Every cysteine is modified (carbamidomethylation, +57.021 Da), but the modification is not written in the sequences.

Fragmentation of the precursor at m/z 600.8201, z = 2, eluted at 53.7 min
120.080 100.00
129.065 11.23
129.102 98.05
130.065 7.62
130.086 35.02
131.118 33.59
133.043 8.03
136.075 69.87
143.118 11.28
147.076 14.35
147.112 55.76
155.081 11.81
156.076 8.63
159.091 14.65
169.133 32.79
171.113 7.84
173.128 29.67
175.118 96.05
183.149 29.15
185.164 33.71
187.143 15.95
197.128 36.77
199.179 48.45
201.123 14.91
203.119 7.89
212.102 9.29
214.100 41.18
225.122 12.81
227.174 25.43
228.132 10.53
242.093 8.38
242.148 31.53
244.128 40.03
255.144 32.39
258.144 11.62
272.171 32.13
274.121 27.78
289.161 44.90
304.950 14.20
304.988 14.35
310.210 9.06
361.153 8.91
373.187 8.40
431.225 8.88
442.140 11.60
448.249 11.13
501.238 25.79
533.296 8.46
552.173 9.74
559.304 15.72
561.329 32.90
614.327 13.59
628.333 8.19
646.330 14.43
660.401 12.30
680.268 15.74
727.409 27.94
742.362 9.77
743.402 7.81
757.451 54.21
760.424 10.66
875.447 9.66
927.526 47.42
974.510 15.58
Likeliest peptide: ICSLILPDNR (99%)
Monoisotopic mass: 1199.6332 Da; Mass error: -6.3 ppm; Cleavages seen: 7 of 9; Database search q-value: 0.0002; Species: Mus musculus; Order taken from the database: I1-C2, P7-D8
Assigned peaks: [(133.043, "Imm-C(cam)"), (175.118, "y1"), (274.121, "b2"), (289.161, "y2"), (361.153, "b3"), (501.238, "y4"), (614.327, "y5"), (727.409, "y6"), (927.526, "y8")]

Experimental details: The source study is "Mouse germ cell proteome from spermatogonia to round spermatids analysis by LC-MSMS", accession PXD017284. Organism: Mus musculus. Conditions of this sample: material: male germ cells; fraction: fraction 4. Peptides were produced with trypsin as the protease. Fragmentation by HCD; spectra measured on Q Exactive HF.